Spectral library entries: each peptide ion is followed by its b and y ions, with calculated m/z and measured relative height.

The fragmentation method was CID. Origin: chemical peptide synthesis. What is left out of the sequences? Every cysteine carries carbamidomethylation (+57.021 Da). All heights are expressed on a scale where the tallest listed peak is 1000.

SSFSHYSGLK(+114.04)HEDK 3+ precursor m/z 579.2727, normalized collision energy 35
175.071 [30] "b2"
262.140 [100] "y2"
355.151 [20] "b6^2"
385.693 [50] "y5^2"
391.182 [40] "y3"
409.172 [20] "b4"
442.235 [30] "y6^2"
470.746 [60] "y7^2"
483.719 [10] "b9^2"
514.262 [90] "y8^2"
528.241 [190] "y4"
546.231 [60] "b5"
595.794 [170] "y9^2"
604.788 [50] "b10^2"
664.323 [190] "y10^2"
673.318 [70] "b11^2"
707.839 [680] "y11^2"
709.294 [50] "b6"
737.839 [230] "b12^2"
770.379 [80] "y5"
781.373 [1000] "y12^2"
795.353 [230] "b13^2"
796.326 [150] "b7"
824.889 [70] "y13^2"
853.348 [20] "b8"
883.463 [10] "y6"
940.485 [30] "y7"
966.432 [50] "b9"
1027.517 [30] "y8"
1190.580 [30] "y9"

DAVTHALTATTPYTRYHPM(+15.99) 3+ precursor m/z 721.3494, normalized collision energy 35
263.106 [300] "y2"
286.140 [40] "b3"
387.187 [40] "b4"
400.165 [10] "y3"
405.211 [10] "b8^2"
410.692 [20] "y6^2"
491.254 [20] "b10^2"
492.224 [20] "y7^2"
524.246 [90] "b5"
540.750 [200] "y8^2"
541.777 [40] "b11^2"
563.228 [30] "y4"
590.304 [40] "b12^2"
591.274 [80] "y9^2"
595.283 [180] "b6"
641.798 [90] "y10^2"
671.836 [80] "b13^2"
677.316 [210] "y11^2"
708.367 [120] "b7"
727.840 [90] "y12^2"
784.382 [290] "y13^2"
800.410 [50] "b15^2"
809.415 [70] "b8"
820.377 [520] "y6"
880.452 [60] "b9"
881.942 [110] "b16^2"
888.430 [630] "y15^2"
938.954 [730] "y16^2"
950.471 [1000] "b17^2"
981.500 [40] "b10"
983.440 [30] "y7"
988.488 [90] "y17^2"
998.997 [40] "b18^2"
1080.493 [210] "y8"
1082.548 [40] "b11"
1181.541 [30] "y9"
1282.589 [10] "y10"

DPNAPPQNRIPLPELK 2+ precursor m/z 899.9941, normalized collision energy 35
486.292 [50] "y4"
696.429 [50] "y6"
701.414 [110] "y12^2"
736.933 [50] "y13^2"
770.399 [10] "b14^2"
793.954 [40] "y14^2"
826.941 [20] "b15^2"
834.374 [30] "b8"
842.481 [1000] "y15^2"
1103.559 [40] "b10"
1313.696 [40] "b12"
1401.821 [40] "y12"

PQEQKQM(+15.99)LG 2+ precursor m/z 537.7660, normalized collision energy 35
189.123 [26] "y2"
226.119 [359] "b2"
296.660 [51] "y5^2"
336.159 [103] "y3"
355.161 [308] "b3"
360.689 [77] "y6^2"
425.210 [77] "y7^2"
443.708 [590] "b7^2"
464.217 [179] "y4"
483.220 [692] "b4"
489.240 [256] "y8^2"
500.250 [1000] "b8^2"
592.312 [205] "y5"
611.315 [205] "b5"
720.371 [308] "y6"
739.373 [154] "b6"
849.413 [769] "y7"
886.409 [51] "b7"
977.472 [51] "y8"

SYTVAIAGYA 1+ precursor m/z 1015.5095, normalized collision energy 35
494.261 [30] "y5"
522.256 [20] "b5"
565.298 [30] "y6"
635.340 [80] "b6"
664.366 [20] "y7"
706.377 [110] "b7"
763.398 [170] "b8"
765.414 [10] "y8"
926.462 [1000] "b9"

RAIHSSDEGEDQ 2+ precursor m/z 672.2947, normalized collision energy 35
448.715 [70] "b8^2"
477.225 [40] "b9^2"
478.288 [10] "b4"
541.747 [290] "b10^2"
558.726 [20] "y10^2"
565.320 [280] "b5"
577.210 [80] "y5"
594.244 [60] "y11^2"
599.260 [1000] "b11^2"
652.353 [90] "b6"
767.379 [100] "b7"
779.269 [40] "y7"
896.422 [100] "b8"
953.444 [40] "b9"
1082.486 [20] "b10"

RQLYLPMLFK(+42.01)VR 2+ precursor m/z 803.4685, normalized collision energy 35
274.187 [20] "y2"
285.167 [10] "b2"
386.229 [40] "b6^2"
398.251 [20] "b3"
418.247 [50] "y6^2"
444.293 [40] "y3"
466.773 [40] "y7^2"
508.292 [40] "b8^2"
523.315 [30] "y8^2"
561.314 [70] "b4"
591.361 [110] "y4"
604.847 [20] "y9^2"
661.389 [60] "y10^2"
666.878 [500] "b10^2"
674.398 [490] "b5"
704.445 [130] "y5"
716.413 [120] "b11^2"
725.418 [130] "y11^2"
771.451 [1000] "b6"
835.486 [10] "y6"
902.492 [160] "b7"
932.539 [770] "y7"
1015.576 [260] "b8"
1045.623 [350] "y8"
1162.644 [260] "b9"
1208.686 [300] "y9"
1321.770 [260] "y10"
1332.750 [170] "b10"
1431.818 [280] "b11"
1449.829 [650] "y11"

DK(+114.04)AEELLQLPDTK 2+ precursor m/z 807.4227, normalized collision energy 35
248.160 [160] "y2"
358.172 [90] "b2"
363.187 [40] "y3"
429.209 [100] "b3"
460.240 [940] "y4"
558.252 [70] "b4"
573.324 [560] "y5"
683.846 [60] "b11^2"
687.294 [80] "b5"
701.383 [300] "y6"
749.909 [310] "y12^2"
814.467 [280] "y7"
913.463 [320] "b7"
927.551 [220] "y8"
1041.521 [420] "b8"
1056.594 [230] "y9"
1154.605 [1000] "b9"
1185.636 [260] "y10"
1251.658 [30] "b10"
1256.673 [450] "y11"
1366.685 [140] "b11"
1467.733 [40] "b12"

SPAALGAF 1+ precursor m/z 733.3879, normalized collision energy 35
256.129 [40] "b3"
327.166 [100] "b4"
407.229 [70] "y4"
440.250 [360] "b5"
478.266 [70] "y5"
497.272 [170] "b6"
549.303 [20] "y6"
568.309 [1000] "b7"

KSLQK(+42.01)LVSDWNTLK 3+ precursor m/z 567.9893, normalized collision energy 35
260.197 [20] "y2"
314.195 [100] "b5^2"
331.187 [10] "y5^2"
361.245 [30] "y3"
370.737 [320] "b6^2"
388.701 [20] "y6^2"
420.271 [1000] "b7^2"
432.217 [230] "y7^2"
457.277 [20] "b4"
463.787 [230] "b8^2"
475.287 [90] "y4"
481.751 [130] "y8^2"
521.301 [190] "b9^2"
538.293 [10] "y9^2"
614.340 [100] "b10^2"
623.346 [20] "y10^2"
627.382 [160] "b5"
661.367 [200] "y5"
671.362 [60] "b11^2"
687.375 [10] "y11^2"
721.886 [50] "b12^2"
740.466 [330] "b6"
776.394 [200] "y6"
778.428 [180] "b13^2"
787.433 [10] "y13^2"
839.535 [150] "b7"
863.426 [950] "y7"
962.494 [180] "y8"
1041.594 [20] "b9"

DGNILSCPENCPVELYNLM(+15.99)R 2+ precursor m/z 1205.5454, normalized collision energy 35
400.183 [20] "b4"
435.238 [20] "y3"
513.267 [40] "b5"
549.281 [140] "y4"
600.299 [30] "b6"
712.345 [180] "y5"
760.329 [90] "b7"
825.429 [320] "y6"
905.900 [110] "y14^2"
949.416 [120] "y15^2"
954.471 [260] "y7"
986.425 [20] "b9"
1005.958 [180] "y16^2"
1053.540 [30] "y8"
1062.500 [100] "y17^2"
1100.468 [80] "b10"
1119.521 [30] "y18^2"
1148.032 [60] "y19^2"
1150.593 [570] "y9"
1260.498 [190] "b11"
1310.623 [280] "y10"
1424.666 [140] "y11"
1456.620 [100] "b13"
1553.709 [20] "y12"
1585.662 [90] "b14"
1650.761 [1000] "y13"
1698.746 [100] "b15"
1810.792 [240] "y14"
1861.810 [80] "b16"
1897.824 [290] "y15"
1975.852 [30] "b17"